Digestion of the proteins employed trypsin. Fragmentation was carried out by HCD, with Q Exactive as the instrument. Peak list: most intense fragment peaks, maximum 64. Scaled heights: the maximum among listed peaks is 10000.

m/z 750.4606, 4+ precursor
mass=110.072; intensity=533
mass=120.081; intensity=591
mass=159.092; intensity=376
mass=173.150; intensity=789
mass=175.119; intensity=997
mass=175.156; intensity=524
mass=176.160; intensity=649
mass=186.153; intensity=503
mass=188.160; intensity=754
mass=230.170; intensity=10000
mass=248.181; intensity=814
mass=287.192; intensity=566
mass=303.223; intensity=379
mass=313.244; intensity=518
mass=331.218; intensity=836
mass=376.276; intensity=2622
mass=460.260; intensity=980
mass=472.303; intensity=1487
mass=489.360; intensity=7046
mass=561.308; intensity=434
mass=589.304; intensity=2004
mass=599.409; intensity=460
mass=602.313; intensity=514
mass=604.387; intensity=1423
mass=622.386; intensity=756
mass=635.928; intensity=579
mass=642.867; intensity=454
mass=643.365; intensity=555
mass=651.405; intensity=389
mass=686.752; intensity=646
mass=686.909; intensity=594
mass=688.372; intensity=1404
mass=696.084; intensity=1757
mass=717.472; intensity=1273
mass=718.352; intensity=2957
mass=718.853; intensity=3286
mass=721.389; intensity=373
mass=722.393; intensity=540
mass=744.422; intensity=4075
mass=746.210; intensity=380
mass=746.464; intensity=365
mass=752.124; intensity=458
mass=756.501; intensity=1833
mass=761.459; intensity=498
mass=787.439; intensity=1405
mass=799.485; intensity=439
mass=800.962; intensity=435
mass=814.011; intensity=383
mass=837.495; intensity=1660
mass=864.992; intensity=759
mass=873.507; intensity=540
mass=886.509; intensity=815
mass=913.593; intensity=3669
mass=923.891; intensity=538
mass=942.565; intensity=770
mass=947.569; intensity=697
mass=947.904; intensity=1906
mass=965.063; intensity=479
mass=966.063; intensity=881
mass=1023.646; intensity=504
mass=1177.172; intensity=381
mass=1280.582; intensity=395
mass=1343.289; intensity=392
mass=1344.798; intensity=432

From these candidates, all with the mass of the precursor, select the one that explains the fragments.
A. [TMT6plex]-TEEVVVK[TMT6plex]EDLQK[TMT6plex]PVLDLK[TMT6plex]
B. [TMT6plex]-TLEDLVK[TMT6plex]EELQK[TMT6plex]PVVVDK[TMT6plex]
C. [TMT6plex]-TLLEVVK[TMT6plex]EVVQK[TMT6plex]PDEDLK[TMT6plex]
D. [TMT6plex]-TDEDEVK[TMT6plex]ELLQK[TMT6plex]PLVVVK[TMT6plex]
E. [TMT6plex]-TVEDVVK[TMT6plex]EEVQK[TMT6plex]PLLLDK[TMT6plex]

Final answer: A, [TMT6plex]-TEEVVVK[TMT6plex]EDLQK[TMT6plex]PVLDLK[TMT6plex].

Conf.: 99%
What each peak is: {"230.170": "whole tag", "303.223": "a1", "331.218": "b1", "376.276": "y1", "460.260": "b2", "489.360": "y2", "561.308": "a3", "589.304": "b3", "599.409": "LQK[TMT6plex] internal", "604.387": "y3", "622.386": "b7++", "635.928": "y7++", "686.909": "b8++", "688.372": "b4", "696.084": "b12+++", "717.472": "y4", "744.422": "b9++", "746.210": "p-NH3++++", "746.464": "p-NH3++++ isotope", "756.501": "y9++", "761.459": "b14+++", "787.439": "b5", "800.962": "b10++", "814.011": "y10++", "837.495": "b16+++", "864.992": "b11++", "886.509": "b6", "913.593": "y6"}